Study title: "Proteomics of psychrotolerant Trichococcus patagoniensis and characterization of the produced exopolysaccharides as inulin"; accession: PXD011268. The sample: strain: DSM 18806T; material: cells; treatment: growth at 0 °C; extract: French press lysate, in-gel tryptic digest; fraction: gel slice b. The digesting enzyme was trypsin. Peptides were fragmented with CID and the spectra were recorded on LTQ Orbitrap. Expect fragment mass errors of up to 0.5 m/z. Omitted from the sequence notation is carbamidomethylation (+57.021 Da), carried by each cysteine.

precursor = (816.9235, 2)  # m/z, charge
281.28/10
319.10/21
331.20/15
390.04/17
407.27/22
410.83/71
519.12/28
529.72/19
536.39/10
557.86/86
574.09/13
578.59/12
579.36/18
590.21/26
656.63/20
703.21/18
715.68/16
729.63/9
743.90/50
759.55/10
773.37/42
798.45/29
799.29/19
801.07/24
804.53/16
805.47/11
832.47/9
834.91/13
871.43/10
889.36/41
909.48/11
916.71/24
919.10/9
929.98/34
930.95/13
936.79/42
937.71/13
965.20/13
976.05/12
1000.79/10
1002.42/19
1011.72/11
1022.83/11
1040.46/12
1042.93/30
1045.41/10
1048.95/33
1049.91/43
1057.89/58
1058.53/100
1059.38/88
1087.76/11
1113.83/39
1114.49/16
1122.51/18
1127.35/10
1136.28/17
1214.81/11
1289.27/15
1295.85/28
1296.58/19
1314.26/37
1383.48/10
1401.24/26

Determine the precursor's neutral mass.
1631.832 Da = 2 × (m/z − 1.00728).

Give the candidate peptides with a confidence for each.
AMEEIGLGEIATVSGR (confidence 0.99)

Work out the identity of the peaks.
319.10,y(3)
519.12,y(5)
574.09,b(5)
590.21,y(6)
703.21,y(7)
715.68,y(14)²⁺
743.90,b(7)
801.07,b(8)
889.36,y(9)
929.98,b(9)
930.95,b(9) M+1
1002.42,y(10)
1059.38,y(11)
1114.49,b(11)
1314.26,b(13)
1383.48,b(14)-H2O

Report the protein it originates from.
2,3-bisphosphoglycerate-independent phosphoglycerate mutase (gpmI, A0A2T5IN72), residues 170 to 185.

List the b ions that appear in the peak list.
b5, b7, b8, b9, b11 and b13.

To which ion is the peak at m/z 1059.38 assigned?
The signal at m/z 1059.38 is annotated y(11): the last 11 residues (GLGEIATVSGR), charge 1+.